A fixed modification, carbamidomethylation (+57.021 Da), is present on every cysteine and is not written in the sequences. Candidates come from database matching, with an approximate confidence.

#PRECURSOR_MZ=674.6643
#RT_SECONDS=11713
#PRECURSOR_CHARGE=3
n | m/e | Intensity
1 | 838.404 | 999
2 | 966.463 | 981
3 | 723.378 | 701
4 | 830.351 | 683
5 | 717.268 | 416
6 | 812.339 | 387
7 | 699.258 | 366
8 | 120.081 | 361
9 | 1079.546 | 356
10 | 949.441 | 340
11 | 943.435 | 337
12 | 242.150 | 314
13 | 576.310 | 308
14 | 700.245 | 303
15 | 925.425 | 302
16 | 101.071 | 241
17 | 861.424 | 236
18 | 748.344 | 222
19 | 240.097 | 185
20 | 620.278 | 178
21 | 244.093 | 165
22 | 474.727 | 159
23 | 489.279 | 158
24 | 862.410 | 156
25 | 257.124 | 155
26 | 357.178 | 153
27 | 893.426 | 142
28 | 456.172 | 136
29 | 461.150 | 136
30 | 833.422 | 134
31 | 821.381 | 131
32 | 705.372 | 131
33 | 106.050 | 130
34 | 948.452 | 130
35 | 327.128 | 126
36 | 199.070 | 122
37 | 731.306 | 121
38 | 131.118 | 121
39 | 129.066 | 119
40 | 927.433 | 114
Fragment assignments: 106.050: y1 +S | 489.279: y4 +RNL | 576.310: y5 +S | 723.378: y6 +F | 838.404: y7 +D | 966.463: y8 +Q | 1079.546: y9 +L | 257.124: b2 +QQ | 717.268: b6 | 830.351: b7 +L | 943.435: b8 +L | 705.372: y6-H2O | 821.381: y7-NH3 | 948.452: y8-H2O | 949.441: y8-NH3 | 474.727: y8-H2O²⁺ | 240.097: b2-NH3 | 327.128: b3-NH3 | 456.172: b4-NH3 | 699.258: b6-H2O | 700.245: b6-NH3 | 812.339: b7-H2O | 925.425: b8-H2O | 893.426: b15-H2O²⁺ | 101.071: a1 | 242.150: LQ internal | 244.093: QD internal | 357.178: LQD internal | 461.150: SEED internal | 120.081: imm. F
Possible peptides:
* QQSEEDLLLQDFSRNLS: 0.99
Theoretical neutral mass: 2020.9702 Da | Precursor error: +0.4 ppm | Share of listed intensity explained: 86% | Bond coverage: 10 of 16 | Species: Homo sapiens | Precursor neutral mass: 2020.971 Da | Order taken from the database: S3-D6, R14-L16

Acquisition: Sample: Homo sapiens. MS2 fragmentation method: HCD.